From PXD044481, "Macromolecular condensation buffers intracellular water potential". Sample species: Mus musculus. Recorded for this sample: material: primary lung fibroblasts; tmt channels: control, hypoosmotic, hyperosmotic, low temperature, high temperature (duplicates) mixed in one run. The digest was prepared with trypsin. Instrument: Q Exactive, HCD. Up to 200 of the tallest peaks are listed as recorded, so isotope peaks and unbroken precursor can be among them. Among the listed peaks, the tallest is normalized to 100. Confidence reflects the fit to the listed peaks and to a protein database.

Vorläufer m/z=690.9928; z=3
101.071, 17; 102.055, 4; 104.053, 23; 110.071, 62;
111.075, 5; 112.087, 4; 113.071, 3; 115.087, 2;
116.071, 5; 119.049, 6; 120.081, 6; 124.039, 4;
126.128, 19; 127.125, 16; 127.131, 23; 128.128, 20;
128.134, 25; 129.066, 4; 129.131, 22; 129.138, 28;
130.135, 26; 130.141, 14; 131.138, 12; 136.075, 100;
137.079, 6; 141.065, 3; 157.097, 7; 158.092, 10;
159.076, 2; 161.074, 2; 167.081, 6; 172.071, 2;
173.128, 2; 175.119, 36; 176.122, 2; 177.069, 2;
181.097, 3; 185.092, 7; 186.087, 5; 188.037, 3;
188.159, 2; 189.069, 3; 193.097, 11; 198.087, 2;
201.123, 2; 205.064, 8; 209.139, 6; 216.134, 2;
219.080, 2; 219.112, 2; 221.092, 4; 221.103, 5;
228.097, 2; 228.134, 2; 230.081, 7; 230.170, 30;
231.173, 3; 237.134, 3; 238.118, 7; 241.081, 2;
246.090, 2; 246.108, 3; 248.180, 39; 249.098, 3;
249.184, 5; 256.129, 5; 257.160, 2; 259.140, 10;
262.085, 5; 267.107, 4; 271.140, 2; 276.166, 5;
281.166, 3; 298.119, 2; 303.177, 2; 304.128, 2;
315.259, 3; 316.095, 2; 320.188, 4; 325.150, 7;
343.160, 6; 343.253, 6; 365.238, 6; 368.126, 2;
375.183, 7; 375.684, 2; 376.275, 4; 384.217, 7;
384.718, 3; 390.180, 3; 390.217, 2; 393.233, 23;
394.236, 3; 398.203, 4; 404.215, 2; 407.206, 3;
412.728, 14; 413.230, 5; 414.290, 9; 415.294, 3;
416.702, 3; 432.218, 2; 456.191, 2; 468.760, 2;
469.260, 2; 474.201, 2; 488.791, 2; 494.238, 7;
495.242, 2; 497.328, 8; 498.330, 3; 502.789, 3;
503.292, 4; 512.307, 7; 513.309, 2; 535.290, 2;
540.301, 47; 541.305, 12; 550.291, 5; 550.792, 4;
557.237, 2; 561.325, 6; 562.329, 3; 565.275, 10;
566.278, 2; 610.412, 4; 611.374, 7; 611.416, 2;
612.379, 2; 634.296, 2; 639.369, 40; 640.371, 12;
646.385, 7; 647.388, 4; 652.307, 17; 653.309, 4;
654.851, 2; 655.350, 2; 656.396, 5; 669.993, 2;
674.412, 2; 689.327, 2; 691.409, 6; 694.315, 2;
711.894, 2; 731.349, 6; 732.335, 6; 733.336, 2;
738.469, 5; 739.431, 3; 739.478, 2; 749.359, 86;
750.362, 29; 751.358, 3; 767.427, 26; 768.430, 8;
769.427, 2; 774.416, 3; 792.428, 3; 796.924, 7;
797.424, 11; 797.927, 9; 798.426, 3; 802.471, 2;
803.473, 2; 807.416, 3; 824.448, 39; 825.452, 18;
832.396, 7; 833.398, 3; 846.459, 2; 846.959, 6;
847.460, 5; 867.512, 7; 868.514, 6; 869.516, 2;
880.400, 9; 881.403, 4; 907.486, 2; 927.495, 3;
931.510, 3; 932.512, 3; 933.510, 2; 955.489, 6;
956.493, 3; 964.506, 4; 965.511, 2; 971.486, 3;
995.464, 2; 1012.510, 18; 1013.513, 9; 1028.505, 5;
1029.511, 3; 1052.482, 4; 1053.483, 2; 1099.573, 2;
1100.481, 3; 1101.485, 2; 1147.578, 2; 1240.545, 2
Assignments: 175.119 is y1 +R, 276.166 is y2 +T, 407.206 is y3 +M, 494.238 is y4 +S, 565.275 is y5 +A, 652.307 is y6 +S, 749.359 is y7 +P, 375.183 is y7 2+, 880.400 is y8 +M, 1100.481 is y10 +GY, 393.233 is b1 +[TMT6plex]-Y, 540.301 is b2 +F, 639.369 is b3 +V, 767.427 is b4 +Q, 824.448 is b5 +G, 971.486 is b6 +M[Oxidation], 1028.505 is b7 +G, 158.092 is y1-NH3, 259.140 is y2-NH3, 390.180 is y3-NH3, 634.296 is y6-H2O, 731.349 is y7-H2O, 732.335 is y7-NH3, 1240.545 is y12-CH4SO, 807.416 is b5-NH3, 907.486 is b6-CH4SO, 964.506 is b7-CH4SO, 365.238 is a1, 512.307 is a2, 611.374 is a3, 739.431 is a4, 141.065 is internal SA-H2O, 157.097 is internal PS-CO, 159.076 is internal SA, 167.081 is internal PS-H2O, 177.069 is internal GM[Oxidation]-CO, 185.092 is internal PS, 186.087 is internal QG, 193.097 is internal GY-CO, 205.064 is internal GM[Oxidation], 219.080 is internal SM, 221.092 is internal GY, 228.097 is internal SAS-H2O, 228.134 is internal VQ, 238.118 is internal PSA-H2O, 246.108 is internal SAS, 256.129 is internal PSA, 262.085 is internal GM[Oxidation]G, 343.160 is internal PSAS, 368.126 is internal M[Oxidation]GY, 474.201 is internal PSASM, 101.071 is Q immonium, 104.053 is M immonium, 112.087 is R-NH3 immonium, 120.081 is F immonium, 136.075 is Y immonium, 230.170 is intact tag, 126.128 is reporter ion, 127.125 is reporter ion, 127.131 is reporter ion, 128.128 is reporter ion, 128.134 is reporter ion, 129.131 is reporter ion, 129.138 is reporter ion, 130.135 is reporter ion, 130.141 is reporter ion, 131.138 is reporter ion, 137.079 is Y immonium isotope, 176.122 is y1 isotope, 231.173 is intact tag isotope, 375.684 is y7 2+ isotope, 394.236 is b1 isotope, 495.242 is y4 isotope, 513.309 is a2 isotope, 541.305 is b2 isotope, 566.278 is y5 isotope, 612.379 is a3 isotope, 640.371 is b3 isotope, 653.309 is y6 isotope, 733.336 is y7-NH3 isotope, 750.362 is y7 isotope, 768.430 is b4 isotope, 769.427 is b4 2nd isotope, 825.452 is b5 isotope, 881.403 is y8 isotope, 965.511 is b7-CH4SO isotope, 1029.511 is b7 isotope, 1101.485 is y10 isotope
Ranking:
* [TMT6plex]-YFVQGM[Oxidation]GYMPSASMTR (95%)
Modifications: a TMT 6/10/11-plex tag on the N-terminus and oxidation on M6 | Theoretical neutral mass: 2069.9576 Da | Precursor error: -0.5 ppm | Explained intensity: 66% | Source protein: Protein NDRG1 (Ndrg1, Q62433) | Position in protein: 307-322 | Species: Mus musculus | Precursor neutral mass: 2069.957 Da | Order taken from the database: none